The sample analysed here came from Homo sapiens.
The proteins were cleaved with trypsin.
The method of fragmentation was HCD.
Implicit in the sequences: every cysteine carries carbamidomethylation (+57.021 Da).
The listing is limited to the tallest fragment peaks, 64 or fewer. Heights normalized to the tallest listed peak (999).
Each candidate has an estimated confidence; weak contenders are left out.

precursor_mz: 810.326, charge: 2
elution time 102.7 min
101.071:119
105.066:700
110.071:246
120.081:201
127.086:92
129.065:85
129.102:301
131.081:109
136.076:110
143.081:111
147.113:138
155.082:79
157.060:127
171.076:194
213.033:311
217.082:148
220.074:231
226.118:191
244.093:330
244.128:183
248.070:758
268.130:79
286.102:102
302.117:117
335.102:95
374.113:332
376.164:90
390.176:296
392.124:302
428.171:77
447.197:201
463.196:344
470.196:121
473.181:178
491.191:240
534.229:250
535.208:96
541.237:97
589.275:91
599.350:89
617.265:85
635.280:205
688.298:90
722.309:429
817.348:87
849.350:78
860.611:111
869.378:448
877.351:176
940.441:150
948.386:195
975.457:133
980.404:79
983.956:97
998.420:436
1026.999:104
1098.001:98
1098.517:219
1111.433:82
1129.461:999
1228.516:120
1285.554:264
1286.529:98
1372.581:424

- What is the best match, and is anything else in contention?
  SCSGVMEFSTSGHAY - 99%

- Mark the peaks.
  y10+ (1129.461); b2+ (248.070); y8+ (869.378); y9+ (998.420); y7+ (722.309); y13+ (1372.581); a5+ (463.196); b4-H2O+ (374.113); b4+ (392.124); y3+ (390.176); y12+ (1285.554); y5+ (534.229); imm(H) (110.071); b5+ (491.191); a2+ (220.074); y6+ (635.280); y4+ (447.197); imm(F) (120.081); SGV-H2O internal (226.118); SGV internal (244.128); b5-H2O+ (473.181); imm(Y) (136.076); b3+ (335.102); y6-H2O+ (617.265); y9-H2O+ (980.404)

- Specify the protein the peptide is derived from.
  Isoform 2 of Non-selective voltage-gated ion channel VDAC3 (VDAC3, Q9Y277-2), residues 35 to 49.

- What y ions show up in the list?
  y3, y4, y5, y6, y7, y8, y9, y10, y12 and y13.

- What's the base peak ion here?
  The annotation at m/z 1129.461 is y10+, which stands for the last 10 residues (MEFSTSGHAY), charge 1+.

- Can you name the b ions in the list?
  b2, b3, b4 and b5.